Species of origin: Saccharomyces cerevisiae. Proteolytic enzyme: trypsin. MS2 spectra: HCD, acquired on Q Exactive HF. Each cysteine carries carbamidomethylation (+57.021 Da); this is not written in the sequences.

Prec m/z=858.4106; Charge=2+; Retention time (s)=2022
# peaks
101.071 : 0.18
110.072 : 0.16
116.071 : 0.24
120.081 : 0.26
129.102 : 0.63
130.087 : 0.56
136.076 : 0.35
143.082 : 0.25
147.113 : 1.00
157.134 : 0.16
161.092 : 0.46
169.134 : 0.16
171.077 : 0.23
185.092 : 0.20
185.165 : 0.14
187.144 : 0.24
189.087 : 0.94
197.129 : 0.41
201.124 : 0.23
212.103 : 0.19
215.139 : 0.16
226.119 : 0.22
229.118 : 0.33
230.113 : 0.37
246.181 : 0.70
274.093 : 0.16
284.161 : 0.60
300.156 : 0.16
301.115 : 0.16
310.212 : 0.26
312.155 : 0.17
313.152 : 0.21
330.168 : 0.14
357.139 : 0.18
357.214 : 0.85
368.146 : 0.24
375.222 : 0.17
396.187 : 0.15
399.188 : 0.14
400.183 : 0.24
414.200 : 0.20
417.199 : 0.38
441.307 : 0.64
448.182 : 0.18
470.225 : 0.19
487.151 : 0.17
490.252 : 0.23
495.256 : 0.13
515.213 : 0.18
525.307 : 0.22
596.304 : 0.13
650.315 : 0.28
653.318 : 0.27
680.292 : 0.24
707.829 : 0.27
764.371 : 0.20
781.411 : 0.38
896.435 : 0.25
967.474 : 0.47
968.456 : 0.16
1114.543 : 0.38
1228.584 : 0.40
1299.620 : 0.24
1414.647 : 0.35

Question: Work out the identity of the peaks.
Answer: 147.113: y1 +K, 246.181: y2 +V, 375.222: y3 +E, 490.252: y4 +D, 653.318: y5 +Y, 781.411: y6 +K, 896.435: y7 +D, 967.474: y8 +A, 1114.543: y9 +F, 1228.584: y10 +N, 1299.620: y11 +A, 650.315: y11++, 1414.647: y12 +D, 707.829: y12++, 764.371: y13++ +I, 189.087: b2 +ST, 417.199: b4 +ID, 129.102: y1-H2O, 130.087: y1-NH3, 357.214: y3-H2O, 171.077: b2-H2O, 284.161: b3-H2O, 399.188: b4-H2O, 470.225: b5-H2O, 161.092: a2, 187.144: internal TI-CO, 197.129: internal TI-H2O, 201.124: internal ID-CO, 215.139: internal TI, 229.118: internal ID, 300.156: internal IDA, 301.115: internal DAN, 312.155: internal TID-H2O, 330.168: internal TID, 414.200: internal IDAN, 448.182: internal DANF, 120.081: imm. F, 136.076: imm. Y

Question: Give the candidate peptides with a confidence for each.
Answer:
1. STIDANFADKYDEVK (confidence 99%)

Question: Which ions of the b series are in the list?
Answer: b2 and b4.

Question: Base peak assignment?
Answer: What appears at m/z 147.113 is y1, namely the last residue (K), charge 1+.